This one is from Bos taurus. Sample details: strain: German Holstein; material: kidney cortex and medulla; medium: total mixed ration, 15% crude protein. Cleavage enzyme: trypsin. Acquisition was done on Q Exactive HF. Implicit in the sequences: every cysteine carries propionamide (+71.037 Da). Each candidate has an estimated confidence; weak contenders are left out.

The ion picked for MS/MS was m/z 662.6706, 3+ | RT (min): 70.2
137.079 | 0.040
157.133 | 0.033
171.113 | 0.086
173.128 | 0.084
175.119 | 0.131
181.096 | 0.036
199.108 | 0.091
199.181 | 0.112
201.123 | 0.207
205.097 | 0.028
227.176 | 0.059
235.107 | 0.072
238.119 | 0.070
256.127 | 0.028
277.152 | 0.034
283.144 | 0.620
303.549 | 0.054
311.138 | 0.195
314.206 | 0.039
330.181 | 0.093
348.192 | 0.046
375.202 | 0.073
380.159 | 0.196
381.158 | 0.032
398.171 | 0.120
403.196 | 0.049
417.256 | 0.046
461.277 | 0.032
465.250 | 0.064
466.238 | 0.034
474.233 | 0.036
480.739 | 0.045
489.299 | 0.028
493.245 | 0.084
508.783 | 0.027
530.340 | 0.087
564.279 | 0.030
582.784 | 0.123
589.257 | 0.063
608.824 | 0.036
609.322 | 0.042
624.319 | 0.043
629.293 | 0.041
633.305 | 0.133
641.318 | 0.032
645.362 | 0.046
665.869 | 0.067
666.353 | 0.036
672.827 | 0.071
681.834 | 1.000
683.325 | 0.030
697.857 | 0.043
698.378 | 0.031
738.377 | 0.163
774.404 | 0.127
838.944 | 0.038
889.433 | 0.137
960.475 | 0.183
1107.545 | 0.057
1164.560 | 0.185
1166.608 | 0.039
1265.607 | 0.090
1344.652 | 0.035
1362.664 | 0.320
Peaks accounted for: 681.834 = y12²⁺; 283.144 = a2; 1362.664 = y12; 201.123 = internal SL; 380.159 = b3-H2O; 311.138 = b2; 1164.560 = y10; 960.475 = y8; 738.377 = y13²⁺; 889.433 = y7; 633.305 = y11²⁺; 175.119 = y1; 774.404 = y6; 582.784 = y10²⁺; 398.171 = b3; 199.181 = internal LI-CO; 330.181 = internal FSL-H2O; 199.108 = internal PT; 1265.607 = y11; 530.340 = y4; 171.113 = internal PT-CO; 493.245 = b4-H2O; 173.128 = internal SL-CO; 235.107 = internal FS; 672.827 = y12-H2O²⁺; 238.119 = internal PTG-H2O; 589.257 = internal PTGFAD; 227.176 = internal LI; 1107.545 = y9; 403.196 = internal PTGF; 417.256 = y3; 348.192 = internal FSL; 645.362 = y5; 480.739 = y8²⁺; 314.206 = internal SLI; 474.233 = internal PTGFA; 181.096 = internal PT-H2O; 1344.652 = y12-H2O; 461.277 = internal FSLI; 205.097 = internal GF; 256.127 = internal PTG
Candidates:
1. YFSLIPTGFADEDINKR - 0.99
Error: +0.3 ppm | Intensity explained: 85% | Bond coverage: 14 of 16 | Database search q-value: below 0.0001 | Protein match: ethanolamine kinase (ETNK1, F1N378) | Location: 258-274 | Neutral mass: 1984.990 Da